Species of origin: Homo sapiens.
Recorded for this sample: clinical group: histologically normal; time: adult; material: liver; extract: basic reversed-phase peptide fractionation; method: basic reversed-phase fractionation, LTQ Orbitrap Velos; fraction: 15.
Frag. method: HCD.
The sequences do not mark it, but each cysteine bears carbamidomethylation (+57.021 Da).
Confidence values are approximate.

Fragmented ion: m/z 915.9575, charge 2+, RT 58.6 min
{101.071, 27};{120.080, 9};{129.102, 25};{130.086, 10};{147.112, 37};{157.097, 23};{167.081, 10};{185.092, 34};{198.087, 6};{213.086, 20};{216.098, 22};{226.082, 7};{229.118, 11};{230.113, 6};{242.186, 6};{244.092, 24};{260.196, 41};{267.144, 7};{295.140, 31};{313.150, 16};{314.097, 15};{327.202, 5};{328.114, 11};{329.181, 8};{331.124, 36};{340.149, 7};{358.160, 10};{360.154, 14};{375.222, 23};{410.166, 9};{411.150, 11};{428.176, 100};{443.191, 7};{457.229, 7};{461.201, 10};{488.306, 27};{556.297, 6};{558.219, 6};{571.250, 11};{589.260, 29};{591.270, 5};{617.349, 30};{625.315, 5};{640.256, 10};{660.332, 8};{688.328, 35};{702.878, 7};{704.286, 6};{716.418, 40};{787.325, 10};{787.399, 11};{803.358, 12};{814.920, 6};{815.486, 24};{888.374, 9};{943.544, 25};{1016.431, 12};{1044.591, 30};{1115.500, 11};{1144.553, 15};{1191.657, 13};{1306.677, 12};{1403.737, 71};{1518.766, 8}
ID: PSQDPDFTQVVELDLK (99%)
Mods: none
Monoisotopic mass: 1829.9047 Da
Explained intensity: 88%
Source protein: Cytoplasmic aconitate hydratase (ACO1, P21399)
Residues: 349-364
Species: Homo sapiens
Measured neutral mass: 1829.900 Da
Residues the ladder does not order: P1-S2
Fragment ions:
y1 147.11
y2 260.20
y3 375.22
y4 488.31
y5 617.35
y6 716.42
y7 815.49
y8 943.54
y9 1044.59
y10 1191.66
y11 1306.68
y12 1403.74
y13 1518.77
b2 185.09
b3 313.15
b4 428.18
b6 640.26
b7 787.33
b8 888.37
b9 1016.43
b10 1115.50
y1-H2O 129.10
y1-NH3 130.09
y2-H2O 242.19
b2-H2O 167.08
b3-H2O 295.14
b4-H2O 410.17
b4-NH3 411.15
a2 157.10
int SQ-H2O 198.09
int DP 213.09
int SQ 216.10
int VE 229.12
int TQ 230.11
int QD 244.09
int QVV 327.20
int DPD 328.11
int TQV 329.18
int SQD 331.12
int ELD-H2O 340.15
int ELD 358.16
int PDF 360.15
int VELD 457.23
int PDFT 461.20
int PDFTQ 589.26
int PDFTQV 688.33
Q immonium 101.07
F immonium 120.08